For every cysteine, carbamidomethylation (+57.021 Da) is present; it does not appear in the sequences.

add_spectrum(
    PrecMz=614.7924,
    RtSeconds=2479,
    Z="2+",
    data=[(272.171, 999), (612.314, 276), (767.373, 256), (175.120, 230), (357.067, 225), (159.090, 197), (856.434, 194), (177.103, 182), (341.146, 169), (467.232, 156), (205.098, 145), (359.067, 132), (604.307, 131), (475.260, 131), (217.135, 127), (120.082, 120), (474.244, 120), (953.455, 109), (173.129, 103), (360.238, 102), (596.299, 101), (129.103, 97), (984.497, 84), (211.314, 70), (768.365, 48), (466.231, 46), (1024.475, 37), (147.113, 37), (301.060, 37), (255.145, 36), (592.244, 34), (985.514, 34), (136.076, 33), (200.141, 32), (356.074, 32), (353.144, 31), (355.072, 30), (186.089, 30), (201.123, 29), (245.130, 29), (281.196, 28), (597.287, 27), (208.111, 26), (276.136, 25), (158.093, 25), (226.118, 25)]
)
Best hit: GFAWYEN[Deamidated]GKR (0.99)
PTMs: deamidation on N7; Theoretical neutral mass: 1227.5673 Da; Precursor error: +2.4 ppm; Explained intensity: 33%; Bonds covered: 7 of 9; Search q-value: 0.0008; Neutral mass: 1227.570 Da
Peak annotations: 120.082 imm(F); 136.076 imm(Y); 158.093 y1-NH3; 159.090 imm(W); 175.120 y1; 177.103 a2; 205.098 b2; 276.136 b3; 360.238 y3; 475.260 y4; 604.307 y5; 767.373 y6; 953.455 y7; 1024.475 y8

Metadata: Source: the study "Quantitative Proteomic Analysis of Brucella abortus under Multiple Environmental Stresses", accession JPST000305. The sample was prepared from Brucella abortus. Sample details: strain: 104-M; material: cells. Digestion of the proteins employed trypsin. Measurements were performed with Q Exactive as the instrument.